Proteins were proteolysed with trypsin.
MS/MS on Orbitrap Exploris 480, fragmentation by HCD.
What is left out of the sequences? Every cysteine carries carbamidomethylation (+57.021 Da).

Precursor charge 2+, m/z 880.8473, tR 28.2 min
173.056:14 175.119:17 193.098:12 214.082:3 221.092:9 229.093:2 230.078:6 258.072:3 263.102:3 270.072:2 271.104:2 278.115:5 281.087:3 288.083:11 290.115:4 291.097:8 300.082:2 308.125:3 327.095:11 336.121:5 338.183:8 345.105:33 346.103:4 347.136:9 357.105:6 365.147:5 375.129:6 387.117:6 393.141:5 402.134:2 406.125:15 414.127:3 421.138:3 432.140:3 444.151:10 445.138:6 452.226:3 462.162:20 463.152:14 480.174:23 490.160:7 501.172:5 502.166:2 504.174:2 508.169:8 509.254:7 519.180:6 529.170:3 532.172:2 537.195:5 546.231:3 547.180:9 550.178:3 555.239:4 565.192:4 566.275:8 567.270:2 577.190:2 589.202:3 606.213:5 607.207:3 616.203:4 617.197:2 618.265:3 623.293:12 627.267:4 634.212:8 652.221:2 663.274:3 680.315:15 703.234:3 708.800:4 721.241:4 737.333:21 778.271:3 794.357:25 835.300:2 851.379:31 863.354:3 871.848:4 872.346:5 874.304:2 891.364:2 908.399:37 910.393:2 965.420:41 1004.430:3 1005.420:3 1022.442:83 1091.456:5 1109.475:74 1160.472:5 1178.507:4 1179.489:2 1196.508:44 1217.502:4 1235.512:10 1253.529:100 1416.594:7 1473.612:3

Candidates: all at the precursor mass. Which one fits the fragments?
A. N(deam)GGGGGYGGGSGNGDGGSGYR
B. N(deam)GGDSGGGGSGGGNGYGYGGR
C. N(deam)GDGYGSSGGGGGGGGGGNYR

Answer: C
b and y ions matched: 4 for A, 9 for B and 27 for C.

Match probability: 0.99
Identified fragments: y1 175.12, y2 338.18, y3 452.23, y4 509.25, y5 566.28, y6 623.29, y7 680.32, y8 737.33, y9 794.36, y10 851.38, y11 908.40, y12 965.42, y13 1022.44, y14 1109.48, y14^2+ 555.24, y15 1196.51, y16 1253.53, y16^2+ 627.27, y17 1416.59, y17^2+ 708.80, y18 1473.61, b2 173.06, b3 288.08, b4 345.11, b5 508.17, b6 565.19, b7 652.22, y13-NH3 1005.42, y14-H2O 1091.46, y14-H2O^2+ 546.23, y15-H2O 1178.51, y15-NH3 1179.49, y16-H2O 1235.51, y16-H2O^2+ 618.27, b3-H2O 270.07, b4-H2O 327.10, b5-H2O 490.16, b6-H2O 547.18, b7-H2O 634.21, b8-H2O 721.24, b9-H2O 778.27, a5 480.17, a6 537.20, prec-H2O^2+ 871.85, int GY-CO 193.10, int GY 221.09, int GGN 229.09, int GDG 230.08, int NY 278.12, int YGS-H2O 290.12, int YGS 308.13, int DGY 336.12, int GYGS 365.15, int GDGY 393.14, prec-H2O^2+ 13C 872.35